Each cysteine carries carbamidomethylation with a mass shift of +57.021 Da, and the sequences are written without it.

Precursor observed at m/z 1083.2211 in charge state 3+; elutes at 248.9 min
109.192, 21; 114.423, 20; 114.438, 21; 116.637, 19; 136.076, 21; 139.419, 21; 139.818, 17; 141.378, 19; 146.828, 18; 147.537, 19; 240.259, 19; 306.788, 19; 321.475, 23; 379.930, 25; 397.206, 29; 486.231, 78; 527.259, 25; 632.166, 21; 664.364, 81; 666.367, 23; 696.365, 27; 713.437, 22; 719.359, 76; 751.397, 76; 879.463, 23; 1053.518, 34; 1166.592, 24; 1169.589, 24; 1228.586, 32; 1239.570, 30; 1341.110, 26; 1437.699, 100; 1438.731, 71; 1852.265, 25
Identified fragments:
ion	m/z
y3	397.206
y6	664.364
y7	751.397
y15	1437.699
y15++	719.359
b4	486.231
b6	696.365
b9	1053.518
b9++	527.259
b10	1166.592
Y immonium	136.076
Top candidate: NNKEPIIEDILNLESSPTASGSSVSPGLYSK isolated at M+1
P(correct): 90%
Modified residues: none
Monoisotopic mass: 3245.6303 Da
Backbone bonds with an ion: 8 of 30
From protein: Fermitin family homolog 1 (FERMT1, Q9BQL6)
Location: 155-185

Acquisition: In terms of species, the sample is from Homo sapiens. Conditions of this sample: fraction: 07. The enzyme used for digestion was trypsin. Note that fragmentation was by HCD.